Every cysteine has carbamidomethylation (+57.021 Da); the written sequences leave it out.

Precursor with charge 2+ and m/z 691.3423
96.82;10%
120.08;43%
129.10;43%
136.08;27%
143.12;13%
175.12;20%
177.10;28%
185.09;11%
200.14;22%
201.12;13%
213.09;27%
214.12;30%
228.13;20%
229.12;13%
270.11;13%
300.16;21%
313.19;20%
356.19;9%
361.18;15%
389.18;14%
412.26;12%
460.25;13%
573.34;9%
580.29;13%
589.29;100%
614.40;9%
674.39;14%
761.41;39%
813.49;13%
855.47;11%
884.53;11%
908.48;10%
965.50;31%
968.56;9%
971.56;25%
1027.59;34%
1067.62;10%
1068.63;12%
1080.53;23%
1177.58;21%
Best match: GFPDGFSTIVGER
Confidence in the match: 99%
Alternatives: none close
Monoisotopic mass: 1380.6674 Da
Precursor mass error: +1.9 ppm
Matched intensity: 52%
Backbone bonds with an ion: 10 of 12
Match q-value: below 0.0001
Precursor neutral mass: 1380.670 Da
Stretches of unproven order: G1-F2, G11-E12
Marked peaks:
96.82;10% (?)
120.08;43% (imm(F))
129.10;43% (?)
136.08;27% (?)
143.12;13% (?)
175.12;20% (y1+)
177.10;28% (a2+)
185.09;11% (PD-CO internal)
200.14;22% (?)
201.12;13% (?)
213.09;27% (PD internal)
214.12;30% (?)
228.13;20% (?)
229.12;13% (?)
270.11;13% (PDG internal)
300.16;21% (?)
313.19;20% (?)
356.19;9% (?)
361.18;15% (y3+)
389.18;14% (?)
412.26;12% (?)
460.25;13% (y4+)
573.34;9% (y5+)
580.29;13% (y11-H2O++)
589.29;100% (y11++)
614.40;9% (?)
674.39;14% (y6+)
761.41;39% (y7+)
813.49;13% (?)
855.47;11% (?)
884.53;11% (?)
908.48;10% (y8+)
965.50;31% (y9+)
968.56;9% (?)
971.56;25% (?)
1027.59;34% (?)
1067.62;10% (?)
1068.63;12% (?)
1080.53;23% (y10+)
1177.58;21% (y11+)

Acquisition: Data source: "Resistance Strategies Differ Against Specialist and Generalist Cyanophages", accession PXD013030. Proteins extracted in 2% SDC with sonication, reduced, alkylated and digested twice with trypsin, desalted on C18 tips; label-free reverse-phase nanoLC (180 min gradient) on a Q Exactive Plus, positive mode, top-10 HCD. Conditions of this sample: organism: Synechococcus; treatment: cyanophage infection. Digestion was done with trypsin. These are HCD spectra.